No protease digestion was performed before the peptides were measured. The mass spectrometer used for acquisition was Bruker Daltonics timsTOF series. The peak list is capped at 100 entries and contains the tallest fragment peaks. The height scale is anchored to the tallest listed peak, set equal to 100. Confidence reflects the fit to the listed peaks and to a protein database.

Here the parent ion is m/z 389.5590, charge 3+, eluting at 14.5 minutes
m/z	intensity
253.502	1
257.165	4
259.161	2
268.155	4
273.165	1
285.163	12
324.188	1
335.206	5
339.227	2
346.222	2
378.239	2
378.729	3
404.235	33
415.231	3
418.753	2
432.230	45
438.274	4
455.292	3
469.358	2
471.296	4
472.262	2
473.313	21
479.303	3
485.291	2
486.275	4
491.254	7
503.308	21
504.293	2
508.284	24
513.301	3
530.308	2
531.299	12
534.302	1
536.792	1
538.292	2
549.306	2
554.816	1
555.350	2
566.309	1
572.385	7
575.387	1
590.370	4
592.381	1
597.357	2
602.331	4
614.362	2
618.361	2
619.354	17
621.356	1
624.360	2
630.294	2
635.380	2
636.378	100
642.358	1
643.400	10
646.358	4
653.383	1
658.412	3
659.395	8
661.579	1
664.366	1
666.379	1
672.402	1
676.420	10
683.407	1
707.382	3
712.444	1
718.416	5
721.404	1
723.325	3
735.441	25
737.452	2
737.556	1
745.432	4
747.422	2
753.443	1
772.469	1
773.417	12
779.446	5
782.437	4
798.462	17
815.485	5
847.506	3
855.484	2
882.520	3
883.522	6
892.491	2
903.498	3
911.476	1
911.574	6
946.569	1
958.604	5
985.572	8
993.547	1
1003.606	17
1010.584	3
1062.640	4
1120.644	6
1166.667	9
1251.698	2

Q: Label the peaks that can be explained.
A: y4 = 508.28 | y5 +K = 636.38 | y6 +V = 735.44 | y7 +F = 882.52 | y8 +Q = 1010.58 | b2 +RQ = 285.16 | b3 +F = 432.23 | b4 +V = 531.30 | b5 +K = 659.40 | b6 +R = 815.49 | b8 +IG = 985.57 | y4-17 = 491.25 | y5-17 = 619.35 | y6-17 = 718.42 | y8-17 = 993.55 | b4-18 = 513.30 | b5-17 = 642.36 | b6-17 = 798.46 | b7-17 = 911.57 | a2 = 257.17 | a3 = 404.24 | a4 = 503.31 | precursor = 1166.67

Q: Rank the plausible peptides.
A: RQFVKRIGY
Certainty: 0.99
Competing matches: none found